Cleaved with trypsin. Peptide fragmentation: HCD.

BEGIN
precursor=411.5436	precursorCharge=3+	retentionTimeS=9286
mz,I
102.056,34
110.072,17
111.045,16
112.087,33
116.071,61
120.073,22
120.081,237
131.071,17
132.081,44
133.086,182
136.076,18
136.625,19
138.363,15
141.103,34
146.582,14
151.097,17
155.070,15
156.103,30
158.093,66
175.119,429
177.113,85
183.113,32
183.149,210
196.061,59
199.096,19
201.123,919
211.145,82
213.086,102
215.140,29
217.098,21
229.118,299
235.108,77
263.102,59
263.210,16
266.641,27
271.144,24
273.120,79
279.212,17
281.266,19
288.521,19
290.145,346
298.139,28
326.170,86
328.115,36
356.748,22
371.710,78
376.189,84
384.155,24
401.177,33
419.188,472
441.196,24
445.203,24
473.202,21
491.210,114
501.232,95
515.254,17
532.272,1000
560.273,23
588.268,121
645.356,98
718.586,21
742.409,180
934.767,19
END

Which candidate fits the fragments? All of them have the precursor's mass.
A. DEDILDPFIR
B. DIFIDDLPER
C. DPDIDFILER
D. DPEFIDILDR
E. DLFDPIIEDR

E

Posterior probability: 0.99
Peak assignments:
532.272 y4
201.123 a2
419.188 y3
175.119 y1
290.145 y2
229.118 b2
120.081 imm F
183.149 internal PI-CO
742.409 y6
588.268 b5
491.210 b4
213.086 internal DP
645.356 y5
326.170 internal DPI
376.189 b3
211.145 internal PI
273.120 y2-NH3
371.710 y6²⁺
235.108 internal FD-CO
158.093 y1-NH3
263.102 internal FD
102.056 imm E
401.177 y3-H2O
112.087 imm R-NH3
266.641 y4²⁺
560.273 a5
473.202 b4-H2O